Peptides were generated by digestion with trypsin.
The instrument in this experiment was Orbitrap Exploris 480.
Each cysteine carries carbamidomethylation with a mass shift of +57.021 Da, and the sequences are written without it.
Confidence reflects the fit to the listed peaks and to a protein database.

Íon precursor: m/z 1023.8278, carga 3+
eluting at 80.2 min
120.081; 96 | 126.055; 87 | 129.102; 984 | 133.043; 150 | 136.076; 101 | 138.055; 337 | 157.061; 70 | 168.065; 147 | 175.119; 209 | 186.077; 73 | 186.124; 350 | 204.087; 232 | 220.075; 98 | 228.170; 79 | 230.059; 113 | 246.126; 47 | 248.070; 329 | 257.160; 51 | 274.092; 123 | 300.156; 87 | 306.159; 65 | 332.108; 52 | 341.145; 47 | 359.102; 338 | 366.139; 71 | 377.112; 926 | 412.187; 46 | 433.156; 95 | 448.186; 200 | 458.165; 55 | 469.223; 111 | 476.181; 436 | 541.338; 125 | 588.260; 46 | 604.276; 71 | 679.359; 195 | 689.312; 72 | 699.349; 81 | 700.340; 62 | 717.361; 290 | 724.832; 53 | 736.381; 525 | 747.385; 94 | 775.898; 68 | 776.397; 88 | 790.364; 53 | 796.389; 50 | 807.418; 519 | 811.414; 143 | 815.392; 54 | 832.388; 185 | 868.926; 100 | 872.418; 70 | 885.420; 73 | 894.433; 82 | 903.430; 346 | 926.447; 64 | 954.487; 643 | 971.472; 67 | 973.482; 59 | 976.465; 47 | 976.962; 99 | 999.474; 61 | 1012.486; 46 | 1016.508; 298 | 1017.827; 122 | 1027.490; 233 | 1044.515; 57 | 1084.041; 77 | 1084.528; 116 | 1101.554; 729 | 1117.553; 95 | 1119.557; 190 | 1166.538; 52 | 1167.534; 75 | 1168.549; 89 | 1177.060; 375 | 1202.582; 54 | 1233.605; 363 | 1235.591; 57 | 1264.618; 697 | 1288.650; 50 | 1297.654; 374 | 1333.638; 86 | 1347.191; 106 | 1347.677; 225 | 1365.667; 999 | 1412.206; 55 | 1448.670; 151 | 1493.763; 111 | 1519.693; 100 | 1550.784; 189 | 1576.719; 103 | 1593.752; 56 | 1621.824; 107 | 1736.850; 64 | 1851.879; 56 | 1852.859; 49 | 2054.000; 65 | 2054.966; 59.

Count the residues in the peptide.
27 residues.

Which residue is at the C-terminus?
It is arginine (R).

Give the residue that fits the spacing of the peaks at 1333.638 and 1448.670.
Taking the difference yields 115.032, in agreement with aspartate (D), residue mass 115.027.

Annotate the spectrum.
120.081 -> immonium F | 133.043 -> a1 | 136.076 -> immonium Y | 175.119 -> y1 | 186.124 -> internal-GK | 220.075 -> a2 | 228.170 -> internal-VK | 230.059 -> b2-H2O | 248.070 -> b2 | 257.160 -> internal-AGK | 300.156 -> internal-IDA | 306.159 -> y2 | 332.108 -> internal-TDD | 359.102 -> b3-H2O | 377.112 -> b3 | 412.187 -> internal-TYF | 433.156 -> internal-TTDD | 448.186 -> a4 | 469.223 -> y3 | 476.181 -> b4 | 604.276 -> b5 | 679.359 -> y5 | 699.349 -> b6-H2O | 700.340 -> b6-NH3 | 717.361 -> b6 | 724.832 -> b13++ | 736.381 -> y6 | 747.385 -> y12++ | 775.898 -> y13++ | 776.397 -> y13++ 13C | 807.418 -> y7 | 811.414 -> y14++ | 832.388 -> b7 | 868.926 -> y15++ | 885.420 -> b8-H2O | 894.433 -> b17-H2O++ | 903.430 -> b8 | 926.447 -> y16++ | 954.487 -> y8 | 976.962 -> y17++ | 999.474 -> b9-NH3 | 1016.508 -> b9 | 1017.827 -> precursor-H2O+++ | 1027.490 -> y18++ | 1084.041 -> y19++ | 1084.528 -> y9-NH3 | 1101.554 -> y9 | 1117.553 -> b10 | 1119.557 -> y20++ | 1168.549 -> y21-NH3++ | 1177.060 -> y21++ | 1233.605 -> y22++ | 1235.591 -> b23-H2O++ | 1264.618 -> y10 | 1288.650 -> y23-H2O++ | 1297.654 -> y23++ | 1333.638 -> b12 | 1347.191 -> y24++ | 1365.667 -> y11 | 1448.670 -> b13 | 1493.763 -> y12 | 1519.693 -> b14 | 1550.784 -> y13 | 1576.719 -> b15 | 1621.824 -> y14 | 1736.850 -> y15 | 1851.879 -> y16

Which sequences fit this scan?
CSEVKIDAITTDDAGKTYFFAGPIYMR - 0.99

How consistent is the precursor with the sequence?
That is an error of -0.3 ppm, since the calculated m/z is 1023.8281.

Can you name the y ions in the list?
y1, y2, y3, y5, y6, y7, y8, y9, y10, y11, y12, y13, y14, y15, y16, y17, y18, y19, y20, y21, y22, y23 and y24.

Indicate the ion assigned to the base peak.
You are looking at y11 at m/z 1365.667, which corresponds to the last 11 residues (TYFFAGPIYMR), charge 1+.